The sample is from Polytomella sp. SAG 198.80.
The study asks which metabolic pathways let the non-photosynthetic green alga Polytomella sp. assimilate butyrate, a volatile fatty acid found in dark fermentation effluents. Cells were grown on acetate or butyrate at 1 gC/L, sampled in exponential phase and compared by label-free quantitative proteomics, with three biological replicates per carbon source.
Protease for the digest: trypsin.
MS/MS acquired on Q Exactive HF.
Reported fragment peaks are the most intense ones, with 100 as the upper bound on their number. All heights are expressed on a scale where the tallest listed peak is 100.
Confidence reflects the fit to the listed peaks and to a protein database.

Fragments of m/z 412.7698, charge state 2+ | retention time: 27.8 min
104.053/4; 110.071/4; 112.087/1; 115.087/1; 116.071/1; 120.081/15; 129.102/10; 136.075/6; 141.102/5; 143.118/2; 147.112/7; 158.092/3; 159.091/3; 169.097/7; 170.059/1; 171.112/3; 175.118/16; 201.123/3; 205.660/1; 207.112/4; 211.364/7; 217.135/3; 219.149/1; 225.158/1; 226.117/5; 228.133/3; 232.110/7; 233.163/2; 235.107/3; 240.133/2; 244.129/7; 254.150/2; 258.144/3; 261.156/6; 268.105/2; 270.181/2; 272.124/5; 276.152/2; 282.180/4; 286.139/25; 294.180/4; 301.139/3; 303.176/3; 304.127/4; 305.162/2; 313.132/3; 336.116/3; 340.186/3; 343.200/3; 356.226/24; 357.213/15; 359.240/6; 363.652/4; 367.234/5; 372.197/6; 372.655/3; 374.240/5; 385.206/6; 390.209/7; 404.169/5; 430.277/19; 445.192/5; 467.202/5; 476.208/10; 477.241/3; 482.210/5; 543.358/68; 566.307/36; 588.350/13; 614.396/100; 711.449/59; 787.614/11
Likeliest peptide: LPAIAALR - probable, 90%; IPALAALR - outside chance, 5%
Leucine and isoleucine cannot be told apart here.
PTMs: none
Molecular formula: C38H69N11O9
Calculated monoisotopic mass: 823.5280 Da
Precursor error: -3.5 ppm
Share of listed intensity explained: 49%
Measured neutral mass: 823.525 Da
Order not fixed by the main ion series: A6-L7
Labelled peaks (first sequence): 112.087 Imm-R-NH3 | 141.102 PA-CO internal | 158.092 y1-NH3 | 169.097 PA internal | 175.118 y1 | 282.180 b3 | 356.226 y7++ | 359.240 y3 | 430.277 y4 | 543.358 y5 | 614.396 y6 | 711.449 y7